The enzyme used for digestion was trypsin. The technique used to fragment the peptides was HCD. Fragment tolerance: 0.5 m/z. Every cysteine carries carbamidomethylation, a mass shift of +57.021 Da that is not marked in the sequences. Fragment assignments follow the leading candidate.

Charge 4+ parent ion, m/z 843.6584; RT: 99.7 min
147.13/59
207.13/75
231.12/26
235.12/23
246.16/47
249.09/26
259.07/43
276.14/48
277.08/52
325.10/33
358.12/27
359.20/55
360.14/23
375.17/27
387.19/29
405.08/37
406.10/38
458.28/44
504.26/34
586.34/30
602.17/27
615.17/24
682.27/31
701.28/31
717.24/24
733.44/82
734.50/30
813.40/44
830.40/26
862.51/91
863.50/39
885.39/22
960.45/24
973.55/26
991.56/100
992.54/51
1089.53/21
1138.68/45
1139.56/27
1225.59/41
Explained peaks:
ion	m/z
y_1	147.13
y_2	246.16
y_3	359.20
y_4	458.28
y_5	586.34
y_6	733.44
y_7	862.51
y_8	991.56
y_9	1138.68
y_10	1225.59
b_8	813.40
b_9	960.45
b_10	1089.53
y_8-H2O	973.55
b_4-H2O	325.10
b_7-H2O	682.27
y_6 isotope	734.50
y_7 isotope	863.50
y_8 isotope	992.54
y_9 isotope	1139.56
Peptide matches: {"GPSTLDELFEELDKN(deam)GDGEVSFEEFQVLVK": "moderate"}